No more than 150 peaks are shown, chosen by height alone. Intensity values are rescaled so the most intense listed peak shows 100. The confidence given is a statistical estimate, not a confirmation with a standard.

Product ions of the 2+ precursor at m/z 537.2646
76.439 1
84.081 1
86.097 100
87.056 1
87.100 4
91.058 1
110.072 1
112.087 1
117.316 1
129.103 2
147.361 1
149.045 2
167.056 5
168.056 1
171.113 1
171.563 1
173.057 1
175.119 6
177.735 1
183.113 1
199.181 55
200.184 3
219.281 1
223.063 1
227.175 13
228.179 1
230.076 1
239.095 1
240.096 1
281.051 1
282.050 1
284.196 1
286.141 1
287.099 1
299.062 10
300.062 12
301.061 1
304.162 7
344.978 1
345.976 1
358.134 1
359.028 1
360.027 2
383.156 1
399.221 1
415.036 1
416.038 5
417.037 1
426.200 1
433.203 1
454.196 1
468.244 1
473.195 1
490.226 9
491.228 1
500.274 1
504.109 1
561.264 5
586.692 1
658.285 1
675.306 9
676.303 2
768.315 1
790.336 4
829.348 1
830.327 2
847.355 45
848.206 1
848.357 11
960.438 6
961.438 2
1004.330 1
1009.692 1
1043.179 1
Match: LLGDNAGEER
Probability: 0.99
Competing matches: none
PTMs: none; Molecular formula: C43H72N14O18; Calculated mass: 1072.5149 Da; Cleavages seen: 9 of 9; Species: Leishmania tarentolae; Residues whose order the peaks leave open: none
Fragment ions: 175.119: y1 +R | 304.162: y2 +E | 433.203: y3 +E | 490.226: y4 +G | 561.264: y5 +A | 675.306: y6 +N | 790.336: y7 +D | 847.355: y8 +G | 960.438: y9 +L | 227.175: b2 +LL | 284.196: b3 +G | 399.221: b4 +D | 473.195: y4-NH3 | 658.285: y6-NH3 | 829.348: y8-H2O | 830.327: y8-NH3 | 199.181: a2 | 171.113: internal LG | 173.057: internal GD | 230.076: internal DN | 286.141: internal LGD | 287.099: internal GDN | 358.134: internal GDNA | 86.097: imm. L/I | 87.056: imm. N | 112.087: imm. R-NH3 | 87.100: imm. L/I iso1 | 200.184: a2 iso1 | 228.179: b2 iso1 | 491.228: y4 iso1 | 676.303: y6 iso1 | 848.357: y8 iso1 | 961.438: y9 iso1

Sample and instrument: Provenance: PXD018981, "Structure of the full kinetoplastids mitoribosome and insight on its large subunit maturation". Species listed for the study: Leishmania tarentolae and Trypanosoma cruzi cruzi. The protease used was trypsin. Instrument | Q Exactive.